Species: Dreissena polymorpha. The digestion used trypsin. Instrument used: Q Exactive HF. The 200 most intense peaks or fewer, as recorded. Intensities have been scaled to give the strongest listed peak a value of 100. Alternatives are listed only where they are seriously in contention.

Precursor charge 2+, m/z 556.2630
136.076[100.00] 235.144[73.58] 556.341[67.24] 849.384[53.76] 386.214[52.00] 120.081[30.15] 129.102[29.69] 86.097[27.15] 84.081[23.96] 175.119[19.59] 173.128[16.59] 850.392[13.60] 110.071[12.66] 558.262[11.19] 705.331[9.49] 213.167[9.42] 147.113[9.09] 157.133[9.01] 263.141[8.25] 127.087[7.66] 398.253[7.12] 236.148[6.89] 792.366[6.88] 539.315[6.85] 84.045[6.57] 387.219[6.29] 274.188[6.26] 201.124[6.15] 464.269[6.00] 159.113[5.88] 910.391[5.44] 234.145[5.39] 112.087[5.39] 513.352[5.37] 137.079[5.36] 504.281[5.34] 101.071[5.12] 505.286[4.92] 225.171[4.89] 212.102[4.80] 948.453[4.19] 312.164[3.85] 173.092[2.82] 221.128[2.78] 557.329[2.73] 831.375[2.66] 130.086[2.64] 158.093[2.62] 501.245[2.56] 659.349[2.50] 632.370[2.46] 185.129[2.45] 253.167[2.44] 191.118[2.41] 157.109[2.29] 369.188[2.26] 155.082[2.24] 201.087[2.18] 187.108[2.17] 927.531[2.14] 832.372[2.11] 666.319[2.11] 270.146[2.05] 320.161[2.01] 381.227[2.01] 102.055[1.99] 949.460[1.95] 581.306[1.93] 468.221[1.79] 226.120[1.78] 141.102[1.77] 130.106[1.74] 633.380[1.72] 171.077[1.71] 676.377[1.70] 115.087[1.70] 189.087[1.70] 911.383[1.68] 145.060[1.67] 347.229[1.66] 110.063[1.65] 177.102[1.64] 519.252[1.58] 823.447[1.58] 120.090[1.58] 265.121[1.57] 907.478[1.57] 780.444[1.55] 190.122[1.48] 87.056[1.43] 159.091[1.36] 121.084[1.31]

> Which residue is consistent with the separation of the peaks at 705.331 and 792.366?
They sit 87.035 apart, and that matches serine (S) (residue mass 87.032).

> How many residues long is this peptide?
It contains 11 residues.

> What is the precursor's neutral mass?
1110.511 Da, where the mass equals 2 times (m/z − 1.00728).

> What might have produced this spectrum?
- YVGSFGDGPGR, near certain

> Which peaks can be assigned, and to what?
175.119 is y(1), 386.214 is y(4), 501.245 is y(5), 558.262 is y(6), 705.331 is y(7), 792.366 is y(8), 849.384 is y(9), 948.453 is y(10), 263.141 is b(2), 320.161 is b(3), 157.109 is y(1)-H2O, 158.093 is y(1)-NH3, 312.164 is y(3)-NH3, 369.188 is y(4)-NH3, 831.375 is y(9)-H2O, 235.144 is a(2), 127.087 is internal GP-CO, 145.060 is internal GS, 155.082 is internal GP, 212.102 is internal GPG, 112.087 is R-NH3 immonium, 120.081 is F immonium, 136.076 is Y immonium, 121.084 is F immonium M+1, 137.079 is Y immonium M+1, 236.148 is a(2) M+1, 387.219 is y(4) M+1, 832.372 is y(9)-H2O M+1, 850.392 is y(9) M+1, 949.460 is y(10) M+1

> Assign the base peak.
Ion: Y immonium. m/z: 136.076. Corresponds to the immonium ion of tyrosine.

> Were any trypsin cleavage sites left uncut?
No site was missed.

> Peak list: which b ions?
b2 and b3.